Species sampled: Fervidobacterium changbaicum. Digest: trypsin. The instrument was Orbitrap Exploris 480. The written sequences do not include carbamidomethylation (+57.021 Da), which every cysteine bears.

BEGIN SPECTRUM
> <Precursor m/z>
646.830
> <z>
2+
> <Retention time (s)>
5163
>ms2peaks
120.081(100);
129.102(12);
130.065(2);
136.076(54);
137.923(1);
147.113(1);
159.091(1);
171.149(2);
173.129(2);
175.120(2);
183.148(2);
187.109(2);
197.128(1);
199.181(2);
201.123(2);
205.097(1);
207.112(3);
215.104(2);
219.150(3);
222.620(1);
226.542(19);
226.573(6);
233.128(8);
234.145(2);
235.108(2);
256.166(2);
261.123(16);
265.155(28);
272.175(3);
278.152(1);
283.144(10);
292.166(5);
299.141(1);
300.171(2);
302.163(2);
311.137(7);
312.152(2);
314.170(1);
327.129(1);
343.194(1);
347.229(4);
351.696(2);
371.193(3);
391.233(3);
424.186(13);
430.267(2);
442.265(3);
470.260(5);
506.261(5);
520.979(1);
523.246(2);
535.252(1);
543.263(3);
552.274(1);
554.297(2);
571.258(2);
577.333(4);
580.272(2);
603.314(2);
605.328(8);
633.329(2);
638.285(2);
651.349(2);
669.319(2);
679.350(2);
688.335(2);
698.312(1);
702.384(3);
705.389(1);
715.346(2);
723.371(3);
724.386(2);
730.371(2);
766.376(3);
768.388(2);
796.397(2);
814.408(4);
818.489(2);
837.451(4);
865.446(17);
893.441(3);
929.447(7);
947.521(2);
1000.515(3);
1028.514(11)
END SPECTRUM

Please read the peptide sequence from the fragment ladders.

Since the precursor at m/z 646.830 has charge 2+, its neutral mass is 1291.645 Da.

b ladder as read from the N-terminus, with a proton (1.007) as the base:
b2 292.166: +291.159 = possibly K + Y
b3 391.233: +99.067 = V
b4 506.261: +115.028 = D
b5 605.328: +99.067 = V
b6 702.384: +97.056 = P
b7 865.446: +163.062 = Y
b8 1028.514: +163.068 = Y
Taking water and the last b ion from MH+ leaves 246.13 = possibly F + V

These singly charged ions give only part of the sequence: [291.159]VDVPYY[246.13].

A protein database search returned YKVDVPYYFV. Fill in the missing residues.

YK accounts for the 291.159 gap (calc. 291.158).
FV accounts for the 246.13 gap (calc. 246.137).
The whole peptide comes to 1291.649 Da, against 1291.645 measured.

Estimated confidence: 98%
Annotated peaks:
120.081: Imm-F
136.076: Imm-Y
187.109: internal VD-CO
197.128: internal VP
215.104: internal VD
233.128: internal PY-CO
261.123: internal PY
265.155: y2
283.144: internal YF-CO
292.166: b2
311.137: internal YF
314.170: internal VDV
351.696: b6++
391.233: b3
424.186: internal PYY
442.265: internal KVDV
506.261: b4
571.258: internal PYYF
577.333: a5
605.328: b5
688.335: y5
702.384: b6
837.451: a7
865.446: b7
1000.515: a8
1028.514: b8